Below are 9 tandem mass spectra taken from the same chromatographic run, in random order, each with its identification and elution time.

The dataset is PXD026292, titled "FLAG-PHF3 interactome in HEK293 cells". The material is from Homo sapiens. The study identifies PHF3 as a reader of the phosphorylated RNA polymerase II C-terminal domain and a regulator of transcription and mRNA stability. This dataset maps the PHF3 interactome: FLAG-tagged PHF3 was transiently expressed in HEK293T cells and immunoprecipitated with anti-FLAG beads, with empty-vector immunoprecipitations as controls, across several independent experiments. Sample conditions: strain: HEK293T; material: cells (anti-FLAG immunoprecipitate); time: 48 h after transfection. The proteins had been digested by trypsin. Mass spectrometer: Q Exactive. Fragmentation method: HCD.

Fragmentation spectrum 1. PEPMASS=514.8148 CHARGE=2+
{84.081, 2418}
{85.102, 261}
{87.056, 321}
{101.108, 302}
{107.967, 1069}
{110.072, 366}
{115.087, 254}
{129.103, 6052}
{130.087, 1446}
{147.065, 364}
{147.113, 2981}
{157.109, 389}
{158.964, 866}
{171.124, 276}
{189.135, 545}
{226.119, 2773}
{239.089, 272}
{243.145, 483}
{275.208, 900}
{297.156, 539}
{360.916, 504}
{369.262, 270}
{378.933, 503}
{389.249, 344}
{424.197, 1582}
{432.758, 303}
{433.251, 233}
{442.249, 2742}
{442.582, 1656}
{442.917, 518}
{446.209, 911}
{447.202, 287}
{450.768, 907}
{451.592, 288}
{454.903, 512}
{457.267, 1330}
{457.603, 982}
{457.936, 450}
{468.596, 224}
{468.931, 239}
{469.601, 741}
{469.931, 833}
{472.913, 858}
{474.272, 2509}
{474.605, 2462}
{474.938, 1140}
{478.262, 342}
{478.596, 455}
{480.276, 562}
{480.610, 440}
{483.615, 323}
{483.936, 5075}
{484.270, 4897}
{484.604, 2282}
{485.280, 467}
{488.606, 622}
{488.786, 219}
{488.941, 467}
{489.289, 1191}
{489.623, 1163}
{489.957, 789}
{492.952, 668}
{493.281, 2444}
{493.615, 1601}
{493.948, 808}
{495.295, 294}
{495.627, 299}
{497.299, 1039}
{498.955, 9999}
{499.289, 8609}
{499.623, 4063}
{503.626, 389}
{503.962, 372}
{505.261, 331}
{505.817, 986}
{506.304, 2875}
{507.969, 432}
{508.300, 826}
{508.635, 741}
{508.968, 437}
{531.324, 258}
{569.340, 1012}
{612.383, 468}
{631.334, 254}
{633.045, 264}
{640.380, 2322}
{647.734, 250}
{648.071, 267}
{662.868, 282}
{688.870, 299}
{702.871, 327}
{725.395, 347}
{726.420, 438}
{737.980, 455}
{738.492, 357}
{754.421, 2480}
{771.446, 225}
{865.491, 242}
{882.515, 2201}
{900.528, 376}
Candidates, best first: {"RIVEAANKK": "99%"}
Fragment matches: {"84.081": "immonium K-NH3", "87.056": "immonium N", "101.108": "immonium K", "129.103": "y1-H2O", "130.087": "y1-NH3", "147.113": "y1", "275.208": "y2", "369.262": "b3", "389.249": "y3", "432.758": "b8-H2O++", "433.251": "b8-NH3++", "506.304": "precursor-NH3++", "531.324": "y5", "569.340": "b5", "612.383": "a6", "640.380": "b6", "754.421": "b7", "865.491": "b8-NH3", "882.515": "b8"}
Elution time: 10.7 minutes

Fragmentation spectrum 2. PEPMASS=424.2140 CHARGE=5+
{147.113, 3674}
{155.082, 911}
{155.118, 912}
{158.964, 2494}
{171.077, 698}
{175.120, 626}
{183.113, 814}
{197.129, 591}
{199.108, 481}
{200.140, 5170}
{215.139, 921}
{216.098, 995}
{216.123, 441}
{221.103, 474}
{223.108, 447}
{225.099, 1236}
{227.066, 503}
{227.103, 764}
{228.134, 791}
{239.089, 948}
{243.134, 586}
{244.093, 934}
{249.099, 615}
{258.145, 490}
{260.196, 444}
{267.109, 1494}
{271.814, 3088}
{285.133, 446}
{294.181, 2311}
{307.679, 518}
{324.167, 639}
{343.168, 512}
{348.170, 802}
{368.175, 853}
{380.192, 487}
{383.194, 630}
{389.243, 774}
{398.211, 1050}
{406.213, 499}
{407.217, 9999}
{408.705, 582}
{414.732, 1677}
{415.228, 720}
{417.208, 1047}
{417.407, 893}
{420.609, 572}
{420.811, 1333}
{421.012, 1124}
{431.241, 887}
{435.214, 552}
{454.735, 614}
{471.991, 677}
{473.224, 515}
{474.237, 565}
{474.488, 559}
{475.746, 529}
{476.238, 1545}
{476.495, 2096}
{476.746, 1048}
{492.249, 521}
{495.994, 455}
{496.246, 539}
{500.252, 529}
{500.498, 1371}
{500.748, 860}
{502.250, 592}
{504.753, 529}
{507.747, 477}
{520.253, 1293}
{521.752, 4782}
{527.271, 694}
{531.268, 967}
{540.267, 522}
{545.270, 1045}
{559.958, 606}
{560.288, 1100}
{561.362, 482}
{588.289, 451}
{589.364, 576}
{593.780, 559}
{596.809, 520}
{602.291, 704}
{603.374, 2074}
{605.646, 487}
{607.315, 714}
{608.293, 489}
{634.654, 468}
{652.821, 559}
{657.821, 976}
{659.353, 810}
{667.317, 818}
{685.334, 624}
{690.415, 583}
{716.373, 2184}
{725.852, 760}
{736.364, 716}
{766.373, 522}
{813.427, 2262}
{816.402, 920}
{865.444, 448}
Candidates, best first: {"TNSHVKEELEHPGVEHFK": "99%"}
Fragment matches: {"147.113": "y1", "216.098": "b2", "216.123": "y3++", "271.814": "y7+++", "294.181": "y2", "324.167": "int(SHV)", "380.192": "int(LEH)", "383.194": "int(PGVE)", "398.211": "y10+++", "407.217": "y7++", "420.609": "precursor-H2O^5", "420.811": "precursor-NH3^5", "421.012": "precursor-NH3^5 iso1", "431.241": "y3", "475.746": "y8++", "520.253": "int(PGVEH)", "531.268": "y9-H2O++", "540.267": "y9++", "559.958": "y14+++", "560.288": "y4", "596.809": "y10++", "605.646": "y15+++", "634.654": "y16+++", "652.821": "b11++", "659.353": "y5", "667.317": "int(PGVEHF)", "716.373": "y6", "725.852": "y12++", "813.427": "y7"}
Elution time: 49.1 minutes

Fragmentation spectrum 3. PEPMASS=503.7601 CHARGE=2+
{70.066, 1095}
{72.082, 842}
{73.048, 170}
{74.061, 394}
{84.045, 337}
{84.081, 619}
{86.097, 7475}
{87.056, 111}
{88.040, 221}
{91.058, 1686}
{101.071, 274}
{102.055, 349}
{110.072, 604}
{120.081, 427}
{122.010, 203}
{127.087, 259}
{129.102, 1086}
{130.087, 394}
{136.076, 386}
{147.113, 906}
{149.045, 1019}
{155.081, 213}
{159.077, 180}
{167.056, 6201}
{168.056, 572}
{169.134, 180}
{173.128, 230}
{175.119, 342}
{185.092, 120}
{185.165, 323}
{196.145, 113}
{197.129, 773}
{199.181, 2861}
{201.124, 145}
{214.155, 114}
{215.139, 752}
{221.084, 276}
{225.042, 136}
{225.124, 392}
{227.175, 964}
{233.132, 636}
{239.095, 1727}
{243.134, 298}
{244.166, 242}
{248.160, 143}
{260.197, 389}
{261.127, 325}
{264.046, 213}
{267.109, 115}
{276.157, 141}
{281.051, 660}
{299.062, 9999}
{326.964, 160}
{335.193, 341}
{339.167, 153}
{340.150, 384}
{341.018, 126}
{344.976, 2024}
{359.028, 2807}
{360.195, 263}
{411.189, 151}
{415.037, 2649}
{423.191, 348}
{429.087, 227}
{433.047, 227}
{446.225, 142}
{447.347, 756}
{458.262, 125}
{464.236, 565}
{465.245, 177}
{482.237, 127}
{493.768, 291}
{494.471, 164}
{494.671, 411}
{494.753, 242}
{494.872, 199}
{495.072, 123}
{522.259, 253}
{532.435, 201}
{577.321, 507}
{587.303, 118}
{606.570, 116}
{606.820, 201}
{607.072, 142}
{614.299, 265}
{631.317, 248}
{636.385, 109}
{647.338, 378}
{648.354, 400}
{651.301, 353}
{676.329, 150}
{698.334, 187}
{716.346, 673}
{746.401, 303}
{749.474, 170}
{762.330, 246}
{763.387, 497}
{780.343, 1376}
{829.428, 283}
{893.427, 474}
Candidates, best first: {"ILEEVM(+15.99)EK": "99%"}
Fragment matches: {"72.082": "immonium V", "84.045": "immonium E-H2O", "84.081": "immonium K-NH3", "86.097": "immonium L/I", "102.055": "immonium E", "129.102": "y1-H2O", "130.087": "y1-NH3", "147.113": "y1", "199.181": "a2", "227.175": "b2", "276.157": "y2", "423.191": "y3", "458.262": "y4-CH4SO", "494.753": "precursor-H2O++", "522.259": "y4", "587.303": "y5-CH4SO", "651.301": "y5", "716.346": "y6-CH4SO", "762.330": "y6-H2O", "780.343": "y6", "829.428": "y7-CH4SO", "893.427": "y7"}
Elution time: 56.0 minutes

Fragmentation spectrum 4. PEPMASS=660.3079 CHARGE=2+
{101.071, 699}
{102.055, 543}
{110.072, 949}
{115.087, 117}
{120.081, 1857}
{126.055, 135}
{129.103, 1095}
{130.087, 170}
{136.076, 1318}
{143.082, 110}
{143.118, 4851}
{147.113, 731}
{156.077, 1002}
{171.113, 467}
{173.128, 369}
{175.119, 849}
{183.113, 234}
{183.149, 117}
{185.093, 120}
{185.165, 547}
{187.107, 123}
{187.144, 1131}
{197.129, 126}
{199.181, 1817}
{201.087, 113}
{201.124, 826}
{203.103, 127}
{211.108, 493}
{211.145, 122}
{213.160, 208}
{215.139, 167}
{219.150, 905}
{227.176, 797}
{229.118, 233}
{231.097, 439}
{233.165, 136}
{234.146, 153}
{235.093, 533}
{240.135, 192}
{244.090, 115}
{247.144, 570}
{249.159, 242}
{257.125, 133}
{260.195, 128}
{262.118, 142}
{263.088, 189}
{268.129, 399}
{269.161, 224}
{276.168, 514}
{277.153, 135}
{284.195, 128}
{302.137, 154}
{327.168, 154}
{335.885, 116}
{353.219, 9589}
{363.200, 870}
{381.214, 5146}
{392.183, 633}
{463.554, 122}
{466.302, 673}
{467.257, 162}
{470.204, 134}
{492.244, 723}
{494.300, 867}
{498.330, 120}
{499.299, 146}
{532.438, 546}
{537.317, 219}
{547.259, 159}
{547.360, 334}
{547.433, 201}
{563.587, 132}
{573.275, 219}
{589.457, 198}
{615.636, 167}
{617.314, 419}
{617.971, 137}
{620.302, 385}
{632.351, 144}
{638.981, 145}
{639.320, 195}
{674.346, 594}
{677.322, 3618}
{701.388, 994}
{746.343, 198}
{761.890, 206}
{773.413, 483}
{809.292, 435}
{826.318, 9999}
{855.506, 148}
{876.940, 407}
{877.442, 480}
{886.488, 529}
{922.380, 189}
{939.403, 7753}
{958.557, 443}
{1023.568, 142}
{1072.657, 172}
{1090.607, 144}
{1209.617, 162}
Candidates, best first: {"(-17.03)-QVGIIC(+45.99)GQESTR": "99%"}
Fragment matches: {"101.071": "immonium Q", "102.055": "immonium E", "143.118": "int(GI-CO)", "171.113": "int(GI)", "175.119": "y1", "183.113": "a2", "199.181": "int(II-CO)", "211.108": "b2", "227.176": "int(II)", "235.093": "int(IC(+45.99)-CO)", "240.135": "a3", "263.088": "int(IC(+45.99))", "268.129": "b3", "276.168": "y2", "284.195": "int(GII)", "353.219": "a4", "363.200": "y3", "381.214": "b4", "466.302": "a5", "470.204": "y8++", "492.244": "y4", "494.300": "b5", "620.302": "y5", "677.322": "y6", "809.292": "y7-NH3", "826.318": "y7", "922.380": "y8-NH3", "939.403": "y8"}
Elution time: 148.1 minutes

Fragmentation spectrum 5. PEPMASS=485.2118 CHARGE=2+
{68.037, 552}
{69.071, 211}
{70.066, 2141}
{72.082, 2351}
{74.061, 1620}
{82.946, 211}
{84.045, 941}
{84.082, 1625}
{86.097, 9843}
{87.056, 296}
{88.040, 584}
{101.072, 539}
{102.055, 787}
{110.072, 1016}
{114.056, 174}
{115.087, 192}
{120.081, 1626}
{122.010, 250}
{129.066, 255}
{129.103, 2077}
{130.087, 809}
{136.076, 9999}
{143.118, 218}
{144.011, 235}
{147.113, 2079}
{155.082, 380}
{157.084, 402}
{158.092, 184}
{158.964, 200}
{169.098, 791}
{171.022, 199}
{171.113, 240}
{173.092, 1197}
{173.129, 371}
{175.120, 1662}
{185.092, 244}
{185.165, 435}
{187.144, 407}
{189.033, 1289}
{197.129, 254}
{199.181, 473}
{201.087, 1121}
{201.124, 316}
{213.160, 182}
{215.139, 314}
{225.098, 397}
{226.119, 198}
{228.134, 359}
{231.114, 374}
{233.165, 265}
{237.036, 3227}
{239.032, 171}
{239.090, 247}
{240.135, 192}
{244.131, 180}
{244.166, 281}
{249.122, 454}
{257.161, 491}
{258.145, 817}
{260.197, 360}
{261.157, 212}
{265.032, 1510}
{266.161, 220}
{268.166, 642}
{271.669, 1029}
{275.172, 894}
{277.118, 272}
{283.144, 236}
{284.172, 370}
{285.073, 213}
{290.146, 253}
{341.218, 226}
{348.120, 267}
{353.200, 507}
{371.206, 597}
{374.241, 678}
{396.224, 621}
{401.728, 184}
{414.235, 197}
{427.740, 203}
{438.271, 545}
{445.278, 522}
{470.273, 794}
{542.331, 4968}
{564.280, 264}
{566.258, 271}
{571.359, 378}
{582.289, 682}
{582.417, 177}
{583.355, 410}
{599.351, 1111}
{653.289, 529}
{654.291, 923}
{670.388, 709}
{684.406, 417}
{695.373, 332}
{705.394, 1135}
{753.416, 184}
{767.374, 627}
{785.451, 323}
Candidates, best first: {"DC(+45.99)YPAVQK": "99%"}
Fragment matches: {"70.066": "immonium P", "72.082": "immonium V", "84.045": "immonium Q-NH3", "84.082": "immonium K-NH3", "88.040": "a1", "101.072": "immonium Q", "129.103": "y1-H2O", "130.087": "y1-NH3", "136.076": "immonium Y", "147.113": "y1", "237.036": "a2", "257.161": "y2-H2O", "258.145": "y2-NH3", "265.032": "b2", "268.166": "int(PAV)", "271.669": "y5++", "275.172": "y2", "353.200": "y6++", "374.241": "y3", "396.224": "int(PAVQ)", "445.278": "y4", "542.331": "y5", "705.394": "y6"}
Likely also present: RLESIATTLVSHK (3+, m/z 485.62): y2 284.172, y3 371.206, y4 470.273, y5 583.355, b5 599.351, b6 670.388, y6 684.406, y7 785.451
Elution time: 69.7 minutes

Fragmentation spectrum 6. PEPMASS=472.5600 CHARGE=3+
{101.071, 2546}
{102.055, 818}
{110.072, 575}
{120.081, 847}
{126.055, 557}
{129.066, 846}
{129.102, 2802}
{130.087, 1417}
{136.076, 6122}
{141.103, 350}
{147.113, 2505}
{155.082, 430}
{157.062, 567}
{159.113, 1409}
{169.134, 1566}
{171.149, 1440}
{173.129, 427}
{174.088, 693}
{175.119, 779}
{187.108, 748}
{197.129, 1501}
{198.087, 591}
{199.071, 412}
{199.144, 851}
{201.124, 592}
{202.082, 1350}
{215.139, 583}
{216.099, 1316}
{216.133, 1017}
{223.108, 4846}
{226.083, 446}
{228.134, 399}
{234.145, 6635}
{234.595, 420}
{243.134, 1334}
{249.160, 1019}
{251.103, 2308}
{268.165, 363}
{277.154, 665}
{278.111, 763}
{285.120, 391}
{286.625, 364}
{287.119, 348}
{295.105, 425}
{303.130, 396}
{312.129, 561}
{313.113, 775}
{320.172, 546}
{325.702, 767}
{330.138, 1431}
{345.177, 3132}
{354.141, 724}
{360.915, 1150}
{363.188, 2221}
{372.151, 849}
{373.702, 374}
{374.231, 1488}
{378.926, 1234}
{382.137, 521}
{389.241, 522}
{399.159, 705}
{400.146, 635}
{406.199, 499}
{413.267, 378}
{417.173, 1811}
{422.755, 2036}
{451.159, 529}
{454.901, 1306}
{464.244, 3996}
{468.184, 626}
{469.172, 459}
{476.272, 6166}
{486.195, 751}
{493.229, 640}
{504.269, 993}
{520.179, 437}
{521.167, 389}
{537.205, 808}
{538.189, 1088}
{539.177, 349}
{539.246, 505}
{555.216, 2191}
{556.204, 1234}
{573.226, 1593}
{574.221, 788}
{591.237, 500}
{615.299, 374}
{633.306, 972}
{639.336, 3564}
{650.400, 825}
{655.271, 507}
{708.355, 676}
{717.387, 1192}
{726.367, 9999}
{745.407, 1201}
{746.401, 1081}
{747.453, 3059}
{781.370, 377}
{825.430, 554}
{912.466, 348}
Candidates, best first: {"NSQSSSVSYLESK": "99%"}
Fragment matches: {"101.071": "immonium Q", "102.055": "immonium E", "129.102": "y1-H2O", "130.087": "y1-NH3", "136.076": "immonium Y", "147.113": "y1", "159.113": "int(SV-CO)", "174.088": "a2", "187.108": "int(SV)", "198.087": "int(SQ-H2O)", "202.082": "b2", "215.139": "int(LE-CO)", "216.099": "int(SQ)", "216.133": "y2-H2O", "223.108": "int(SY-CO)", "234.145": "y2", "243.134": "int(LE)", "249.160": "int(YL-CO)", "251.103": "int(SY)", "277.154": "int(YL)", "285.120": "int(SQS-H2O)", "303.130": "int(SQS)", "312.129": "b3-H2O", "313.113": "b3-NH3", "320.172": "y5++", "330.138": "b3", "345.177": "y3-H2O", "363.188": "y3", "399.159": "b4-H2O", "400.146": "b4-NH3", "406.199": "int(YLE)", "417.173": "b4", "476.272": "y4", "486.195": "b5-H2O", "493.229": "int(SYLE)", "573.226": "b6-H2O", "591.237": "b6", "639.336": "y5", "708.355": "y6-H2O", "726.367": "y6", "825.430": "y7", "912.466": "y8"}
Elution time: 61.6 minutes

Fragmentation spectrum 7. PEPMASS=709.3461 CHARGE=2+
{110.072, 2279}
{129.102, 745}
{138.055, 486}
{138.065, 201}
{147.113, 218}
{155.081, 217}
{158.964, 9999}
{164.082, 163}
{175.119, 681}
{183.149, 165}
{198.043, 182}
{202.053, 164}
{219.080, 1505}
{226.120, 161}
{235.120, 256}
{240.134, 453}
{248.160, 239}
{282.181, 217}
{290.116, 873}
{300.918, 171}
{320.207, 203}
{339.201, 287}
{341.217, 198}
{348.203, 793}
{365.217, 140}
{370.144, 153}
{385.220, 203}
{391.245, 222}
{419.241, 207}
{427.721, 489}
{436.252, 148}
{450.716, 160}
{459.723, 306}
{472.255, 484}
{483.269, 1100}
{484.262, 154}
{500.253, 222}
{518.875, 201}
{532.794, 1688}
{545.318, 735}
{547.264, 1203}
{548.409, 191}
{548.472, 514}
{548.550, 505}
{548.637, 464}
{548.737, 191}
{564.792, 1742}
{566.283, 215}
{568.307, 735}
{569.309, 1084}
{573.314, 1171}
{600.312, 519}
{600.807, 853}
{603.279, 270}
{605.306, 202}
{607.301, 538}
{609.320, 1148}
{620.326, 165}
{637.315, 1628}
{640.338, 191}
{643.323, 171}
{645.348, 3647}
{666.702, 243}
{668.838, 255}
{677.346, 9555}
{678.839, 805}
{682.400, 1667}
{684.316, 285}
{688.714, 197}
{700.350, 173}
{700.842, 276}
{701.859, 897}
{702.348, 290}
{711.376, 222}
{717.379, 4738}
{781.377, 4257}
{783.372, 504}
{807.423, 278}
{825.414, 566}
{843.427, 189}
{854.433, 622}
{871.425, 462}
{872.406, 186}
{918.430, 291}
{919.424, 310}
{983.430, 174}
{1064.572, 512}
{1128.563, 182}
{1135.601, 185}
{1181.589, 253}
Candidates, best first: {"AM(+15.99)APLHPHPAGM(+15.99)R": "99%"}
Fragment matches: {"110.072": "immonium H", "155.081": "b2-CH4SO", "175.119": "y1", "219.080": "b2", "226.120": "b3-CH4SO", "282.181": "int(APL)", "290.116": "b3", "348.203": "int(PLH)", "419.241": "int(APLH)", "427.721": "y8-CH4SO++", "436.252": "b5-CH4SO", "459.723": "y8++", "472.255": "a5", "483.269": "y5-CH4SO", "500.253": "b5", "532.794": "y10-CH4SO++", "547.264": "y5", "564.792": "y10++", "568.307": "y11-CH4SO++", "573.314": "b6-CH4SO", "600.312": "y11++", "609.320": "a6", "620.326": "y6-CH4SO", "637.315": "b6", "677.346": "precursor-CH4SO++", "684.316": "y6", "700.350": "precursor-H2O++", "700.842": "precursor-NH3++", "717.379": "y7-CH4SO", "781.377": "y7", "807.423": "b8-CH4SO", "843.427": "a8", "854.433": "y8-CH4SO", "871.425": "b8", "918.430": "y8", "1064.572": "y10-CH4SO", "1128.563": "y10"}
Elution time: 22.0 minutes

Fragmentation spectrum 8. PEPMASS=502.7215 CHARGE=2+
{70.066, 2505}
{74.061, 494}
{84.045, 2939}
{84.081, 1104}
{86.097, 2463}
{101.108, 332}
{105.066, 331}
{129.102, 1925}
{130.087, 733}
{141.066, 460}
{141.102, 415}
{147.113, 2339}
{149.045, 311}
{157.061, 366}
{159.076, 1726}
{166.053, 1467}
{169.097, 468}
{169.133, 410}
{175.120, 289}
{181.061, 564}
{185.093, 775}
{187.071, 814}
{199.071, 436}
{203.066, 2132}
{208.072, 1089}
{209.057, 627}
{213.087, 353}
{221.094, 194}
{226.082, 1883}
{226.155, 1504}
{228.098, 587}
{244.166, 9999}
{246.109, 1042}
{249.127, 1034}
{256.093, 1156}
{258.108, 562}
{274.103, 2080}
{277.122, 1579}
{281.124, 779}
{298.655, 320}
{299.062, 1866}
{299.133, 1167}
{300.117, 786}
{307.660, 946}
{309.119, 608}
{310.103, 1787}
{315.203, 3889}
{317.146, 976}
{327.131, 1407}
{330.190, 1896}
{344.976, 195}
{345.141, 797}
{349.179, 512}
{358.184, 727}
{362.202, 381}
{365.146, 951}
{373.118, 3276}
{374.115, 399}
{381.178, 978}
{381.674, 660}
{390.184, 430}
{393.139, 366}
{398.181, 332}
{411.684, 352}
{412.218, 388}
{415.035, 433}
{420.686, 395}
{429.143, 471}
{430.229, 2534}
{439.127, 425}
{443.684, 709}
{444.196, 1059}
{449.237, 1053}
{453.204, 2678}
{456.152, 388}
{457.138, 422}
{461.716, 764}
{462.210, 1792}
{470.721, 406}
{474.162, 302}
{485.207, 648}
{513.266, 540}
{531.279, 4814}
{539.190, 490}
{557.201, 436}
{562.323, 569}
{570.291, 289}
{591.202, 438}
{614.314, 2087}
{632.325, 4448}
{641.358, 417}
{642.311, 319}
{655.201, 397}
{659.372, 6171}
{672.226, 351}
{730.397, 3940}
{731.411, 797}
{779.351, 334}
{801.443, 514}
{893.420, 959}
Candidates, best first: {"(-17.03)-QNM(+15.99)TTDAPK": "99%"}
Fragment matches: {"70.066": "immonium P", "74.061": "immonium T", "84.045": "a1", "84.081": "immonium K-NH3", "101.108": "immonium K", "129.102": "y1-H2O", "130.087": "y1-NH3", "141.102": "int(AP-CO)", "147.113": "y1", "159.076": "int(DA-CO)", "169.097": "int(AP)", "187.071": "int(DA)", "208.072": "b2-H2O", "209.057": "b2-NH3", "226.082": "b2", "226.155": "y2-H2O", "244.166": "y2", "307.660": "y6-H2O++", "309.119": "b3-CH4SO", "315.203": "y3", "358.184": "y7-CH4SO++", "373.118": "b3", "381.178": "y7-H2O++", "381.674": "y7-NH3++", "390.184": "y7++", "412.218": "y4-H2O", "430.229": "y4", "456.152": "b4-H2O", "457.138": "b4-NH3", "470.721": "precursor-CH4SO++", "474.162": "b4", "513.266": "y5-H2O", "531.279": "y5", "557.201": "b5-H2O", "614.314": "y6-H2O", "632.325": "y6", "672.226": "b6-H2O"}
Elution time: 32.8 minutes

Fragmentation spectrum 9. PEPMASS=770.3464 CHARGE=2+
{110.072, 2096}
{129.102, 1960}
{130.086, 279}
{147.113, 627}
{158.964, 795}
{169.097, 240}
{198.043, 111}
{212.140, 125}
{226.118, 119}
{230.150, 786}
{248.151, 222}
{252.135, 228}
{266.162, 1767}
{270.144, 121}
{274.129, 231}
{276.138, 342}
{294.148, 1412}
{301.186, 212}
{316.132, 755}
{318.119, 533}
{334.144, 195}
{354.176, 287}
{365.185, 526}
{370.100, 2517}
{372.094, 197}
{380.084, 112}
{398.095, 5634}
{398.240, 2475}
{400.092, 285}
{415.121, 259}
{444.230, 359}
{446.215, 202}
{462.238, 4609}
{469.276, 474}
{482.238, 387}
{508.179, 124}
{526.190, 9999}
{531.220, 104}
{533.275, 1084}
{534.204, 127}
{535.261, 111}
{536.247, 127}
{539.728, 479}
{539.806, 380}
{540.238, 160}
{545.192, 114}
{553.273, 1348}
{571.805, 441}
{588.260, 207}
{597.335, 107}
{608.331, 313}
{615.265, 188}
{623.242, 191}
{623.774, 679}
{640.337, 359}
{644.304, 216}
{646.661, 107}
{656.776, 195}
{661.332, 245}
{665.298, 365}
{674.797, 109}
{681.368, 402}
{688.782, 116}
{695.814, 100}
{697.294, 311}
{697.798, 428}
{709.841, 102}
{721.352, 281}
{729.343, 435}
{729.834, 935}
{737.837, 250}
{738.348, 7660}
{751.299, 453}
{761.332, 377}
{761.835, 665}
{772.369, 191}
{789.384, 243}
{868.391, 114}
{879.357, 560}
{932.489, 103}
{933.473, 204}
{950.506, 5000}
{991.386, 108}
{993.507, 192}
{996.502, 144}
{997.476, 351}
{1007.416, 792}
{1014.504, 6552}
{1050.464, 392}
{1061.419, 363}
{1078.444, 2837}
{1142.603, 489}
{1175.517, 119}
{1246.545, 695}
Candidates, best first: {"(-17.03)-QC(+45.99)HKPQQQAPAM(+15.99)K": "99%"}
Fragment matches: {"110.072": "immonium H", "129.102": "y1-H2O", "130.086": "y1-NH3", "147.113": "y1", "169.097": "int(AP)", "226.118": "int(PQ)", "230.150": "y2-CH4SO", "266.162": "int(HK)", "276.138": "y2-H2O", "294.148": "y2", "301.186": "y3-CH4SO", "316.132": "int(PAM(+15.99))", "354.176": "int(PQQ)", "365.185": "y3", "370.100": "a3", "380.084": "b3-H2O", "398.095": "b3", "398.240": "y4-CH4SO", "444.230": "y4-H2O", "462.238": "y4", "469.276": "y5-CH4SO", "482.238": "int(PQQQ)", "508.179": "b4-H2O", "526.190": "b4", "531.220": "b9-NH3++", "533.275": "y5", "539.728": "b9++", "539.806": "y10-CH4SO++", "553.273": "int(PQQQA)", "571.805": "y10++", "588.260": "b10++", "597.335": "y6-CH4SO", "608.331": "y11-CH4SO++", "615.265": "b11-NH3++", "623.242": "b5", "623.774": "b11++", "640.337": "y11++", "644.304": "y6-NH3", "661.332": "y6", "688.782": "b12-NH3++", "697.294": "b12++", "697.798": "b12++ iso1", "738.348": "precursor-CH4SO++", "751.299": "b6", "761.332": "precursor-H2O++", "761.835": "precursor-NH3++", "772.369": "y7-NH3", "789.384": "y7", "879.357": "b7", "950.506": "y9-CH4SO", "997.476": "y9-NH3", "1007.416": "b8", "1014.504": "y9", "1050.464": "a9", "1061.419": "b9-NH3", "1078.444": "b9", "1142.603": "y10", "1175.517": "b10", "1246.545": "b11"}
Elution time: 31.6 minutes